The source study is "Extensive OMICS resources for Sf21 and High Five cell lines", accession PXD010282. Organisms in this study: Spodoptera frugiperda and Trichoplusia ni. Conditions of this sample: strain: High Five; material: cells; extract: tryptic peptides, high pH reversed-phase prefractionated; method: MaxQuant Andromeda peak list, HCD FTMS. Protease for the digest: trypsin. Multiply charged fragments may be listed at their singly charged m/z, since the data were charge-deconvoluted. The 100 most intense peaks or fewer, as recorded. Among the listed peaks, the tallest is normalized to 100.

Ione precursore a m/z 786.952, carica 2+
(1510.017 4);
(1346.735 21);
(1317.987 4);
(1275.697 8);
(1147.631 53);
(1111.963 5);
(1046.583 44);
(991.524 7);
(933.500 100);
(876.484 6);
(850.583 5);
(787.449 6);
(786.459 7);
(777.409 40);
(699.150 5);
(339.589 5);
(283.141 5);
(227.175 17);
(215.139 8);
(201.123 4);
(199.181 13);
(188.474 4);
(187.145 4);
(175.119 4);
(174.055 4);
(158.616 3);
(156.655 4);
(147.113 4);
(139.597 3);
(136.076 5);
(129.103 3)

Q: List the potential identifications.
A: LLAQTLGVSSVSELR 99%

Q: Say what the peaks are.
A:
- 175.119: y1
- 187.145: int TL-CO
- 199.181: a2
- 215.139: int TL
- 227.175: b2
- 777.409: y7
- 876.484: y8
- 933.500: y9
- 1046.583: y10
- 1147.631: y11
- 1275.697: y12
- 1346.735: y13

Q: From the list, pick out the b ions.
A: b2.

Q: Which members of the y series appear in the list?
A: y1, y7, y8, y9, y10, y11, y12 and y13.

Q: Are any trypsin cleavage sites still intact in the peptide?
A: No.